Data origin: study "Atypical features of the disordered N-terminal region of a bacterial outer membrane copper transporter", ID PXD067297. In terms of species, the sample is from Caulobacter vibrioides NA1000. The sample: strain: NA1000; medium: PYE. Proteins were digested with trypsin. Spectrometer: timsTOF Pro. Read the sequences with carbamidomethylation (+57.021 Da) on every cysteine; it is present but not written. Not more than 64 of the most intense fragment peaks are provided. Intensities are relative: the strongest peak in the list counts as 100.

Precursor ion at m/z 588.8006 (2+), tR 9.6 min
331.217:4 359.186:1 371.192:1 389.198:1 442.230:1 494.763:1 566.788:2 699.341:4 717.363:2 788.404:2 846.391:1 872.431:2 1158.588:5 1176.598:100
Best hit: STVTAPSSDRR
Probability: 90%
Modified residues: none
Chemical formula: C46H81N17O19
Mass error: -2.4 ppm
Explained intensity: 95%
Cleavages seen: 4 of 10
Source protein: Chemotaxis protein methyltransferase (CCNA_00444, A0A0H3C6W0)
Location: 2-12
Protein's organism: Caulobacter vibrioides
Order not shown by the fragments: S1-T2, V3-T4, P6-D9
Peak identities: 331.22 [y2], 359.19 [y6 2+], 371.19 [b4-H2O], 389.20 [b4], 442.23 [b5-H2O], 494.76 [y9 2+], 699.34 [y6-H2O], 717.36 [y6], 788.40 [y7], 846.39 [b9], 872.43 [y8-NH3], 1176.60 [prec]